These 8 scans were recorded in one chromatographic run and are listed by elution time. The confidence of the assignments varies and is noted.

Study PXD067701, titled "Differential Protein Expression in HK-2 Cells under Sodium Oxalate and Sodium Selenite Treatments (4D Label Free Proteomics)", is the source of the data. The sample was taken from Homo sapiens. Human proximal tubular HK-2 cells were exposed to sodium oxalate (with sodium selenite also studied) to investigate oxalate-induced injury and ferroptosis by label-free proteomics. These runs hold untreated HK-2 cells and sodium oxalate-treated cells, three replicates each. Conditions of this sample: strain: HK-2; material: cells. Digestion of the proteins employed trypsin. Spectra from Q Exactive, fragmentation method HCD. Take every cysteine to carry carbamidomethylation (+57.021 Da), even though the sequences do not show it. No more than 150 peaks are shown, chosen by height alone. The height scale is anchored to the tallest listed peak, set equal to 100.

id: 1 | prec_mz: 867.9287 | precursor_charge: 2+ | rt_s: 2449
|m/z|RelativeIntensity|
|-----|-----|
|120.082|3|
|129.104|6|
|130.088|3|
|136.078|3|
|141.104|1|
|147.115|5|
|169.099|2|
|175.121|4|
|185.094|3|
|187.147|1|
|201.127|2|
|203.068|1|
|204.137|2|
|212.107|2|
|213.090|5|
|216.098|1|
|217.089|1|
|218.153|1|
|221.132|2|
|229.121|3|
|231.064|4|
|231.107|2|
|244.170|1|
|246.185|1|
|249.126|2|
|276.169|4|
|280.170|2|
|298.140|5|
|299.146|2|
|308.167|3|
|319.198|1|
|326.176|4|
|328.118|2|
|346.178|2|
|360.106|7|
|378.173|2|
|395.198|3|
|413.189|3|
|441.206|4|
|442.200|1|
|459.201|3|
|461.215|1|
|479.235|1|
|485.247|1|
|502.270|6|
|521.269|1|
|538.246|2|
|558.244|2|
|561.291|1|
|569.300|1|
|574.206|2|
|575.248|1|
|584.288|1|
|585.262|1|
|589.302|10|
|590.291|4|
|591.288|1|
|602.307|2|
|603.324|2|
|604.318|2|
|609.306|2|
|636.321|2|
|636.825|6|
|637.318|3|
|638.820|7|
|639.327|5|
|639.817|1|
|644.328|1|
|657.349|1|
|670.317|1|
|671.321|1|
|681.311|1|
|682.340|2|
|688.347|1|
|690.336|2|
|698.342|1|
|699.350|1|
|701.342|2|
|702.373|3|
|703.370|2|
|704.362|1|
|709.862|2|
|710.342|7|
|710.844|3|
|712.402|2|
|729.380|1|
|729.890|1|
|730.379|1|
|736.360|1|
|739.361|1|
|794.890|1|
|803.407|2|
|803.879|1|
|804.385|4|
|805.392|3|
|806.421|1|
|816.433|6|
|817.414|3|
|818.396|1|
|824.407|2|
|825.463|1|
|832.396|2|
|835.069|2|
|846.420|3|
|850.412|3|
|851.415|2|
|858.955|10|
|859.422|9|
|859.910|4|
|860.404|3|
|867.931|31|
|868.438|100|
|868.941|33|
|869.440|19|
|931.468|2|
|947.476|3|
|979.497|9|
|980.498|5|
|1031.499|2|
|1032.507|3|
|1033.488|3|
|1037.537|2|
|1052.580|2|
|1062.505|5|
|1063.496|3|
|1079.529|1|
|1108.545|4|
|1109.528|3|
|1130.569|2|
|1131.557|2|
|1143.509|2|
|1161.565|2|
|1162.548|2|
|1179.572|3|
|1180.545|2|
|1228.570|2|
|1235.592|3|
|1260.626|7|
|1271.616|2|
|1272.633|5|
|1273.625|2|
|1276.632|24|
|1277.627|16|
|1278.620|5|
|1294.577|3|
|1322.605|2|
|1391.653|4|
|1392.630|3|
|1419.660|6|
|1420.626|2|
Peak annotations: y1 +R (175.121); y2 +T (276.169); y4 +PE (502.270); y5 +S (589.302); y6 +I (702.373); y7 +N (816.433); y8 +Y (979.497); y9 +E (1108.545); y10 +A (1179.572); y10++ (590.291); y11 +P (1276.632); y11++ (638.820); y12 +D (1391.653); y14++ +TL (803.407); y4-NH3 (485.247); y10-H2O (1161.565); y10-NH3 (1162.548); y14-NH3++ (794.890); b2-H2O (213.090); b3-H2O (326.176); b4-H2O (441.206); b5-H2O (538.246); b6-H2O (609.306); precursor-NH3++ (859.422); int. PAEYN (575.248); Y immonium (136.078); y11++ 13C (639.327); y6 13C (703.370); y8 13C (980.498); y11 13C (1277.627)
Candidates, best first:
1) ETLDPAEYNISPETR - high, 99%

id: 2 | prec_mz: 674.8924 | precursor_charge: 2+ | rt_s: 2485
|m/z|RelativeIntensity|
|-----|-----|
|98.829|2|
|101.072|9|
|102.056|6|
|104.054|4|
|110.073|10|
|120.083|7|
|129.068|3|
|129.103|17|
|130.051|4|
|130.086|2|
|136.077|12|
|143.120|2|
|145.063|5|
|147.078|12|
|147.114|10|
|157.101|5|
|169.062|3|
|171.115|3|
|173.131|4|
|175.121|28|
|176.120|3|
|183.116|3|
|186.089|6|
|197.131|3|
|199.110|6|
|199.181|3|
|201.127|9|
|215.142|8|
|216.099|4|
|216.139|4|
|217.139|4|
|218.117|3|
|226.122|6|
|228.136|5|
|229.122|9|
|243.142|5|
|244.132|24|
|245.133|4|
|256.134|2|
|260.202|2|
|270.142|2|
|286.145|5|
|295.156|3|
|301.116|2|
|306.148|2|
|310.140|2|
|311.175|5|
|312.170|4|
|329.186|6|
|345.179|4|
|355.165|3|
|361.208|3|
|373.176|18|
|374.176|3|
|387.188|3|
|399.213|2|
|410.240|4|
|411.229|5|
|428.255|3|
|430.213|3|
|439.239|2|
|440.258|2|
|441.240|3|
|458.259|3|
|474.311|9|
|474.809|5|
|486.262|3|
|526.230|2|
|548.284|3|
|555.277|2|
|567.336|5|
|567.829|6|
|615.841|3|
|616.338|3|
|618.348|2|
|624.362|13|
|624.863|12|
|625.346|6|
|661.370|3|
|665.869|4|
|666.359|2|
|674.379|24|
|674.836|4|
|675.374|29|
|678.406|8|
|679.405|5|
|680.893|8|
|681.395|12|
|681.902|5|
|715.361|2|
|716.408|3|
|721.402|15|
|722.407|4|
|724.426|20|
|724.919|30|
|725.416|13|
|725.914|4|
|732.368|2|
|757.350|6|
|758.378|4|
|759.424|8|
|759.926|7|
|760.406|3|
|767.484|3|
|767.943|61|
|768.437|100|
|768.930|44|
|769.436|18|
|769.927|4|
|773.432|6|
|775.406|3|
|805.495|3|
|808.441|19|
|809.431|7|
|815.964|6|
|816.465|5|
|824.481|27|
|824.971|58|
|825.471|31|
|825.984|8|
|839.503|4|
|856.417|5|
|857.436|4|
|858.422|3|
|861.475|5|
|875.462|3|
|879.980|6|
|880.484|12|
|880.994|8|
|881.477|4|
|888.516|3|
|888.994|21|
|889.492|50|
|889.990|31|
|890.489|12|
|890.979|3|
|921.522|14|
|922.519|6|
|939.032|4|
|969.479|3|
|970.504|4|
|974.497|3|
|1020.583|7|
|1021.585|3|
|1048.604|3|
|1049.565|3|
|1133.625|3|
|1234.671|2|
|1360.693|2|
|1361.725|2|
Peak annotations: y1 +R (175.121); y6 (624.362); y7 +P (721.402); y7++ (361.208); y8 +S (808.441); y9 +I (921.522); y10 +V (1020.583); y11++ +L (567.336); b2 +QS (216.099); b3 +L (329.186); b4 +V (428.255); y4-NH3 (439.239); b3-H2O (311.175); b4-H2O (410.240); b4-NH3 (411.229); a1 (101.072); precursor-H2O++ (665.869); y7 13C (722.407); y9 13C (922.519); y10 13C (1021.585)
Candidates, best first:
1) QSLVISPPAPSPR - medium, 75%
2) other - very low, 25%

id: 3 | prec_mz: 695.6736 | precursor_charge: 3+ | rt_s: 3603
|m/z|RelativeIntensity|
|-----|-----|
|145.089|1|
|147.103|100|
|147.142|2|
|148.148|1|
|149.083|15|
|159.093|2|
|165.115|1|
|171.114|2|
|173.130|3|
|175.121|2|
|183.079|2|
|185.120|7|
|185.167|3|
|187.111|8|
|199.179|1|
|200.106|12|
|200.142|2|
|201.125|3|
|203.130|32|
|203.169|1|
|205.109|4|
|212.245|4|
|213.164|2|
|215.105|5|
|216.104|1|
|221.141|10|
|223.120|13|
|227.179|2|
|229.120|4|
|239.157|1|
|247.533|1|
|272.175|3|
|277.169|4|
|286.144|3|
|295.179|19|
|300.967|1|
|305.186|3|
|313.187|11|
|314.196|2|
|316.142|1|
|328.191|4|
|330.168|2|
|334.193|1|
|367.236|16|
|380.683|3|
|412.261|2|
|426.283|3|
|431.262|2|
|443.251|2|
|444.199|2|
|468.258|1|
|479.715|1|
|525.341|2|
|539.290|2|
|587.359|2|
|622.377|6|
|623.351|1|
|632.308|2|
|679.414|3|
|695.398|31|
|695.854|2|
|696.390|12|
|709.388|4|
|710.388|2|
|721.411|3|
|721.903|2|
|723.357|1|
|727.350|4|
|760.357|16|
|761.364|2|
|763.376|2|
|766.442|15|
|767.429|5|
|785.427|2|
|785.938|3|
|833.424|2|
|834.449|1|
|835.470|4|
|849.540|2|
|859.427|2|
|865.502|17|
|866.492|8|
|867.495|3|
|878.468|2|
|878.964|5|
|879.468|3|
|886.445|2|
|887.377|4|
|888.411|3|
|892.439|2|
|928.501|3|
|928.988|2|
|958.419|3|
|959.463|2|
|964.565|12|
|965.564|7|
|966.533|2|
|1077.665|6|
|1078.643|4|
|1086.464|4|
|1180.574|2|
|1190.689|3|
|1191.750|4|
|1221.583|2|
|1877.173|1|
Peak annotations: y3 +TGK (305.186); y4 +Y (468.258); y5 +A (539.290); y7 +GM (727.350); y8 +C (887.377); y8++ (444.199); y9 +A (958.419); y9++ (479.715); y11 +GA (1086.464); b2 +DV (215.105); b3 +A (286.144); b10 (886.445); a2 (187.111)
Candidates, best first:
1) DVATGSLGQGLGAACGMAYTGK - fairly high, 90%

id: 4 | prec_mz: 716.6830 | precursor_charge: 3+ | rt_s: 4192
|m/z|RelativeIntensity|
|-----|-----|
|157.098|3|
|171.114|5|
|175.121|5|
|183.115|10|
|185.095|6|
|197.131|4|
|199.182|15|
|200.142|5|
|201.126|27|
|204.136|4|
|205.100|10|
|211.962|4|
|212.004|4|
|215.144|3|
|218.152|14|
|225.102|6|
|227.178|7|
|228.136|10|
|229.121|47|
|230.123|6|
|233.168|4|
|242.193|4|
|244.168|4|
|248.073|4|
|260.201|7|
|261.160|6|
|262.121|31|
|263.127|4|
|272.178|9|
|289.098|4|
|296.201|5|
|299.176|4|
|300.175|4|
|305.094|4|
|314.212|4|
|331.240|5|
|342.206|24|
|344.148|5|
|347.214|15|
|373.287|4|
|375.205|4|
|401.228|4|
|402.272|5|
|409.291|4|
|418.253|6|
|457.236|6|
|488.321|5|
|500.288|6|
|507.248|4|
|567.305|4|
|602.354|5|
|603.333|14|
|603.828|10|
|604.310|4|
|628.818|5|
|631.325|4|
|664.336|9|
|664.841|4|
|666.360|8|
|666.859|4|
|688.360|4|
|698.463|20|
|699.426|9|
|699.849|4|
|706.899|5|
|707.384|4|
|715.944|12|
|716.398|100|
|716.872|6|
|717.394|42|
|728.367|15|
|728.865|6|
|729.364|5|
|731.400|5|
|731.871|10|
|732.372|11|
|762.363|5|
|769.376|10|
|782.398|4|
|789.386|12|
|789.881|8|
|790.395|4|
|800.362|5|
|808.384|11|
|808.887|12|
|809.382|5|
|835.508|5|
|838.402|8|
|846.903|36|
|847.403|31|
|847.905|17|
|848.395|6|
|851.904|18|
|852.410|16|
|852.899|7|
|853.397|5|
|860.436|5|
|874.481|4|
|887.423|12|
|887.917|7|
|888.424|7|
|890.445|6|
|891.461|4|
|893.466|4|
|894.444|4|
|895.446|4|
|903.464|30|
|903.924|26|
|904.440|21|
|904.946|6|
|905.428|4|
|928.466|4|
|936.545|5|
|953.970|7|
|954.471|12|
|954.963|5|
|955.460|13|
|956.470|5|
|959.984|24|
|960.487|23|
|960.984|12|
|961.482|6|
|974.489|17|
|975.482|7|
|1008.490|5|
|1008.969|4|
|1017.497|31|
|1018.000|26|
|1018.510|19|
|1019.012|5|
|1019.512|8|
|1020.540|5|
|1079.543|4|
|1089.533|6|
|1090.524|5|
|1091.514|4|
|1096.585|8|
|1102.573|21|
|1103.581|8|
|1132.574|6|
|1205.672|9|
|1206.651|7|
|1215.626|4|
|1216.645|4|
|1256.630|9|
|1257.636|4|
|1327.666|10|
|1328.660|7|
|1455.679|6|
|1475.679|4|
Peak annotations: y2 +LK (260.201); y3 +L (373.287); y4 +D (488.321); y6 +PL (698.463); y7 +H (835.508); y7++ (418.253); y8 +T (936.545); y9 +C (1096.585); y10 +C (1256.630); y10++ (628.818); y11 +A (1327.666); y11++ (664.336); y12++ +A (699.849); y13++ +G (728.367); y14++ +C (808.384); y15++ +S (851.904); y16++ +A (887.423); b2 +FG (205.100); b3 +G (262.121); b4 +L (375.205); y9-NH3 (1079.543); a4 (347.214); b3 13C (263.127); y11++ 13C (664.841); y13++ 13C (728.865); y13++ 13C2 (729.364); y14++ 13C (808.887); y15++ 13C (852.410); y16++ 13C (887.917); y16++ 13C2 (888.424); y10 13C (1257.636); y11 13C (1328.660)
Candidates, best first:
1) FGGLASCGAACCTHPLDLLK - high, 99%

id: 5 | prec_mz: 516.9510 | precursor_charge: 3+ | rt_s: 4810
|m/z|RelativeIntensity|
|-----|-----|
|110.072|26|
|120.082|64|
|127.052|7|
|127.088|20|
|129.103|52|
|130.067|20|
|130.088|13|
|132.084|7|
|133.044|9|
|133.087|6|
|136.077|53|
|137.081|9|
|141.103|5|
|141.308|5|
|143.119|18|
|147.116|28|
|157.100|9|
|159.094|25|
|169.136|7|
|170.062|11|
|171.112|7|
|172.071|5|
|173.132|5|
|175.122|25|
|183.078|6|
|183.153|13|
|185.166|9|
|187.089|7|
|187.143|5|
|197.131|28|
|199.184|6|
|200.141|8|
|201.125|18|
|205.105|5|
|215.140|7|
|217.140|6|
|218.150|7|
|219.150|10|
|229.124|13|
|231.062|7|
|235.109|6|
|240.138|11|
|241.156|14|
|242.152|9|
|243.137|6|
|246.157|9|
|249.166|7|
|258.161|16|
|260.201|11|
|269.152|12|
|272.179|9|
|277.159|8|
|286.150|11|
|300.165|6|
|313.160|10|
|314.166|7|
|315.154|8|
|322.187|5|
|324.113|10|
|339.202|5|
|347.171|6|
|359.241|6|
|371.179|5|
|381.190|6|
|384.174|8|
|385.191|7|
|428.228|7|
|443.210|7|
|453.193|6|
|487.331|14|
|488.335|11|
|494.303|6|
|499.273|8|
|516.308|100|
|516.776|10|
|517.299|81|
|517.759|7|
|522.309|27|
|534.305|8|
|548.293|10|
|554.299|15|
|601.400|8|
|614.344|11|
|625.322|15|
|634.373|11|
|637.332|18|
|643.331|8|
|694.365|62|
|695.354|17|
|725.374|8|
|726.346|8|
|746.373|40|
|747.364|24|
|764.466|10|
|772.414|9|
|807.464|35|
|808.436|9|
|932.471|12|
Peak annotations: y1 +R (175.122); y2 +A (246.157); y3 +L (359.241); y4 +Y (522.309); y5 +D (637.332); y6 +G (694.365); y11++ (625.322); b2 +IW (300.165); b3 +Q (428.228); b5 +QS (643.331); b6-NH3 (725.374); a2 (272.179); Y immonium (136.077); W immonium (159.094); Y immonium 13C (137.081)
Candidates, best first:
1) IWQQSVIGDYLAR - high, 99%

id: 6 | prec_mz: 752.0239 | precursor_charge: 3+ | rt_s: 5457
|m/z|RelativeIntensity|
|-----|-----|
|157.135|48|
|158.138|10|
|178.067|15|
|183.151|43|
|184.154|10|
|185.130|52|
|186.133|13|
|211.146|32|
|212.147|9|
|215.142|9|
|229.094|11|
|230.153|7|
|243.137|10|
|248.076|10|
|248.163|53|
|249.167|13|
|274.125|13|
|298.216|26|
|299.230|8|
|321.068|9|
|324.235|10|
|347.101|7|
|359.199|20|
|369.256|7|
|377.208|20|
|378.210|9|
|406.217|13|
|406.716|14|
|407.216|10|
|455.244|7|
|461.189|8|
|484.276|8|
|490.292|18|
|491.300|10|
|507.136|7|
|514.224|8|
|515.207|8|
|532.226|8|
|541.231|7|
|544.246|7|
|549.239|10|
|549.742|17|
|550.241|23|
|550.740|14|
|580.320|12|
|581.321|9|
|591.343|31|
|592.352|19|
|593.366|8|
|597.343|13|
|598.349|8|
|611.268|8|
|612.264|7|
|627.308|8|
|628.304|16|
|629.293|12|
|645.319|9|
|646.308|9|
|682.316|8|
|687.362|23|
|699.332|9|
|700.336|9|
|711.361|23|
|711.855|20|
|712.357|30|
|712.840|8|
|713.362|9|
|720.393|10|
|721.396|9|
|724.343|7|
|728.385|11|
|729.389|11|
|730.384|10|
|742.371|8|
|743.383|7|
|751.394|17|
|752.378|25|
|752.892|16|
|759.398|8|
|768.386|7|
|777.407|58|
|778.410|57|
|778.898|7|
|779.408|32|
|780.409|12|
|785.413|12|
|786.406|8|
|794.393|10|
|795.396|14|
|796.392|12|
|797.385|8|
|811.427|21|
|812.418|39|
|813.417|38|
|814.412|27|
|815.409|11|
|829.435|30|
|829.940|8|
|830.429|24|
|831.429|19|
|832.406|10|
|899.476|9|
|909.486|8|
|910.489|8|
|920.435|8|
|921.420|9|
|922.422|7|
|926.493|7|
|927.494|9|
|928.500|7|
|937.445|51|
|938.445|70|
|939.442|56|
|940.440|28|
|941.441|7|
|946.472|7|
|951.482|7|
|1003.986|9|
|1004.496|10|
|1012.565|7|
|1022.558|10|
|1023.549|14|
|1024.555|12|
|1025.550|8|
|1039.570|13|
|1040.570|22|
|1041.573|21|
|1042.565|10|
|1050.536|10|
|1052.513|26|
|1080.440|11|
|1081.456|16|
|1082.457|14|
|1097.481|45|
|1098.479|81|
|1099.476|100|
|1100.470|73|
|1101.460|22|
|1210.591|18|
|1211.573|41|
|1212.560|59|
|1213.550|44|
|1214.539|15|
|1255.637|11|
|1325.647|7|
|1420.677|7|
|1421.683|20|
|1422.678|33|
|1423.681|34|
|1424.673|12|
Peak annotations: y6 (785.413); y10 (1255.637); y10++ (628.304); y13++ +STI (778.898); y14++ +T (829.435); y16++ +SF (946.472); y17++ +D (1003.986); y6-NH3 (768.386); y14++ 13C (829.940); y17++ 13C (1004.496)
Candidates, best first:
1) SCDSFTSTINELNHCLSLR - low, 45%
2) other - low, 55%

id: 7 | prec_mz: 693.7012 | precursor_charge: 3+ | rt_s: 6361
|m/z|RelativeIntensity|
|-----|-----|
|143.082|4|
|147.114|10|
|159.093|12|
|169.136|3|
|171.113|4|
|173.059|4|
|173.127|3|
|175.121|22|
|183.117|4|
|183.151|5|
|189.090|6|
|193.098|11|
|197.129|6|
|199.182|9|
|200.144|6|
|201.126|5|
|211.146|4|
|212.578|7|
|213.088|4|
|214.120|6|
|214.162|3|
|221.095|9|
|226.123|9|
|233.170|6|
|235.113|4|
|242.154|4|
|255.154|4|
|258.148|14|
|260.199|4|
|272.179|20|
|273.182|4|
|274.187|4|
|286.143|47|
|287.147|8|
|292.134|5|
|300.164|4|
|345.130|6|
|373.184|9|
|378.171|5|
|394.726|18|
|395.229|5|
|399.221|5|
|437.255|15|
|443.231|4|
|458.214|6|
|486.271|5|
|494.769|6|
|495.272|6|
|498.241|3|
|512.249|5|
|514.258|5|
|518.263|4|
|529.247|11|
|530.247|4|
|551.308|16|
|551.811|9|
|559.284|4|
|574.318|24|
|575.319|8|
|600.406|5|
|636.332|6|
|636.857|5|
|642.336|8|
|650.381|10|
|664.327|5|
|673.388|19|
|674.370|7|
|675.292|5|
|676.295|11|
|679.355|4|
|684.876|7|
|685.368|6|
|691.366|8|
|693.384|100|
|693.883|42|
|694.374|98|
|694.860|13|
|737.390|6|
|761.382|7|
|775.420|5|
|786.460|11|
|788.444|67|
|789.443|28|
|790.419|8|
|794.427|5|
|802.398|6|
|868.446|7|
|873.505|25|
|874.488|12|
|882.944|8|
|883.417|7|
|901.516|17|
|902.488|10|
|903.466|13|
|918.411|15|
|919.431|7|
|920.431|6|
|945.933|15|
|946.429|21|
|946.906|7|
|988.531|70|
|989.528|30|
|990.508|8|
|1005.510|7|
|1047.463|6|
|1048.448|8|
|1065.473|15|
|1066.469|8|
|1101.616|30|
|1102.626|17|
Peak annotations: y1 +R (175.121); y2 +V (274.187); y3 +Y (437.255); y4 +H (574.318); y5 +V (673.388); y6 +L (786.460); y7 +S (873.505); y8 +D (988.531); y8++ (494.769); y9 +I (1101.616); y9++ (551.308); y12-H2O++ (684.876); y12-NH3++ (685.368); b4-NH3 (514.258); int. DGL (286.143); int. DGL 13C (287.147); y8++ 13C (495.272); y9++ 13C (551.811); y4 13C (575.319); y8 13C (989.528); y9 13C (1102.626)
Candidates, best first:
1) AM(+15.99)RRCDGLIDSLVHYVR isolated at M+2 - high, 99%

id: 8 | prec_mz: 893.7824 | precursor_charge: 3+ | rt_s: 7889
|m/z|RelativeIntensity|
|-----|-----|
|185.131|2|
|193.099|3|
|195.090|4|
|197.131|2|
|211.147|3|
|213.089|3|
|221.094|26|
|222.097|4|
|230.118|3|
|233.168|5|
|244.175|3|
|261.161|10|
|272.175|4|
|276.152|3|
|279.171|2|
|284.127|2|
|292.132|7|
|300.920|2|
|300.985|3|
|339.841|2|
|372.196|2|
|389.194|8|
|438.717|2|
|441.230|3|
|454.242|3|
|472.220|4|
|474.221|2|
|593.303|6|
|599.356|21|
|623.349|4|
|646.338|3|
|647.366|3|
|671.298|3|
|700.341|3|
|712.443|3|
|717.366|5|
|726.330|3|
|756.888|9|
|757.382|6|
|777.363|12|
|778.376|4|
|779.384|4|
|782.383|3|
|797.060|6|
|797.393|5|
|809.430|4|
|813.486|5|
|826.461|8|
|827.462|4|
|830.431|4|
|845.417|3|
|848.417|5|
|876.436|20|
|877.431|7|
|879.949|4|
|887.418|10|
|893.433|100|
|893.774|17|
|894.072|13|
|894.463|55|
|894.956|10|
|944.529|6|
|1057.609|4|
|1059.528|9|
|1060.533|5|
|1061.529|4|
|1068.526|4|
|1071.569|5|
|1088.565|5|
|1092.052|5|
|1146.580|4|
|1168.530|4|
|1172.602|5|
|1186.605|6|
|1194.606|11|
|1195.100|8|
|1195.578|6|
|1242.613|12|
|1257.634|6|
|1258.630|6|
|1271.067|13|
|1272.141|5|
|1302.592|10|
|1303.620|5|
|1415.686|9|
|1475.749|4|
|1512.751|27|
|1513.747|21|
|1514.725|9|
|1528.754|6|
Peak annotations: y2 +EK (276.152); y5 +YAL (623.349); y6 +W (809.430); y8 +SY (1059.528); y11 +LGW (1415.686); y12 +P (1512.751); y12++ (756.888); y19++ (1088.565); y21++ +PD (1194.606); y23++ +GA (1258.630); b2 +YG (221.094); b3 +A (292.132); b4 +P (389.194); b8-H2O (671.298); b17-H2O++ (845.417); a2 (193.099); precursor+++ (893.774); int. APD (284.127); b2 13C (222.097); y8 13C (1060.533); y8 13C2 (1061.529); y21++ 13C (1195.100); y12 13C (1513.747)
Candidates, best first:
1) YGAPDAGGLEHVPLGWSYWYALEK - fairly high, 90%